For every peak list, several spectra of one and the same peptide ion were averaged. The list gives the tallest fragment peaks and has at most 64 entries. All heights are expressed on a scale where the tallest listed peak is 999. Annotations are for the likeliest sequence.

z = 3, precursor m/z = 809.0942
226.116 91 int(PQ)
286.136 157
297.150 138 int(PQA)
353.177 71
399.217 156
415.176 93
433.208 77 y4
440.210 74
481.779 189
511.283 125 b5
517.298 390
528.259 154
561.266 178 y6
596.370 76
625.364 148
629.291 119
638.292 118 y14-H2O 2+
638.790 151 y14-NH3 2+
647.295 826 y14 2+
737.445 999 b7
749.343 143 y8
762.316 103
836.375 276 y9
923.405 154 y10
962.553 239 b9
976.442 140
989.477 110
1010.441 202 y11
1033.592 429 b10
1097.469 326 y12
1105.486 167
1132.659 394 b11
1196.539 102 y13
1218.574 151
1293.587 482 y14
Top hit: LPTAQILPQAVPVSSSSTSGASGNR, 0.99
PTMs: none; Chemical formula: C102H173N31O37; Bond coverage: 13 of 24; Residues whose order the peaks leave open: L1-Q5, P8-Q9, T18-S19, G20-A21, S22-R25

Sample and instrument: Sample organism: Zea mays. Spectra were acquired by CID fragmentation.